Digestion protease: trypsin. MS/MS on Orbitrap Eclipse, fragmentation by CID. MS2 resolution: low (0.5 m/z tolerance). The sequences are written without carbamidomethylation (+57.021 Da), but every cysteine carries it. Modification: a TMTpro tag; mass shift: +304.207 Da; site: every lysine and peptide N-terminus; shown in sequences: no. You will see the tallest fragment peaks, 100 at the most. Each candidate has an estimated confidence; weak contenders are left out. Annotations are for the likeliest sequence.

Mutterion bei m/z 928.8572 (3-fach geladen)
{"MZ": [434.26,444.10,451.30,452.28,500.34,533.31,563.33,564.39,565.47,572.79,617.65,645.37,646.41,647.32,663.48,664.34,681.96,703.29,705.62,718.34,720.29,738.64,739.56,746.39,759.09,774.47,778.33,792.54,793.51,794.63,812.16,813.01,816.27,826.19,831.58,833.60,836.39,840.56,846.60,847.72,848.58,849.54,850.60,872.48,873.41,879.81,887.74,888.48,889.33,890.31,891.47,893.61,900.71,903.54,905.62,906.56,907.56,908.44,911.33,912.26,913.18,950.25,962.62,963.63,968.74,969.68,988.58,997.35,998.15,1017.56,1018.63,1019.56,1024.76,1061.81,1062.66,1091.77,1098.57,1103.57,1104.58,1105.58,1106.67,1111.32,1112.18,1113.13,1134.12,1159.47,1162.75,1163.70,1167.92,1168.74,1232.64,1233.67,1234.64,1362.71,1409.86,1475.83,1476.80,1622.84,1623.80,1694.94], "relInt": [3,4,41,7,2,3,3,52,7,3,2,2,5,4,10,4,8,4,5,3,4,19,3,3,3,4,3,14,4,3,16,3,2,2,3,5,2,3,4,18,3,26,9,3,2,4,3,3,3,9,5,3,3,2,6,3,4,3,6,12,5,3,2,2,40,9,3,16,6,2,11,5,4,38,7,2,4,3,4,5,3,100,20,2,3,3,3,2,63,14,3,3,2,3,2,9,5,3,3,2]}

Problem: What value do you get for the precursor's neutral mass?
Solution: Taking the proton mass 1.00728 off the m/z and then multiplying by 3 gives 2783.550 Da.

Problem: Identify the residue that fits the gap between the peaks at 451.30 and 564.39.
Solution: The gap is 113.09, which matches leucine or isoleucine (L/I), residue mass 113.08.

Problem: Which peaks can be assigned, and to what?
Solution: 451.30 y1 +K, 564.39 y2 +I, 663.48 y3 +V, 792.54 y4 +E, 849.54 y5 +G, 962.62 y6 +L, 1091.77 y7 +E, 840.56 y13(2+), 905.62 b6, 1018.63 b7 +L, 1105.58 b8 +S, 1362.71 b11 +GAE, 681.96 b11(2+), 1475.83 b12 +I, 738.64 b12(2+), 1622.84 b13 +F, 847.72 b14(2+) +A, 912.26 b15(2+) +E, 968.74 b16(2+) +L, 1061.81 b18(2+) +GE, 1111.32 b19(2+) +V, 1167.92 b20(2+) +I, 812.16 y12(2+) or b13(2+), 997.35 y16(2+) or b17(2+), 452.28 y1 M+1, 565.47 y2 M+1, 664.34 y3 M+1, 793.51 y4 M+1, 850.60 y5 M+1, 906.56 b6 M+1, 1019.56 b7 M+1, 1106.67 b8 M+1, 1476.80 b12 M+1, 1623.80 b13 M+1

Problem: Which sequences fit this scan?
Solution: ESGDVLLSGAEIFAELGEVIK
P(correct): 99%

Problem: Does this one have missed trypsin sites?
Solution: Missed sites: 0.

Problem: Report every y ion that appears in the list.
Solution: y1, y2, y3, y4, y5, y6, y7 and y13.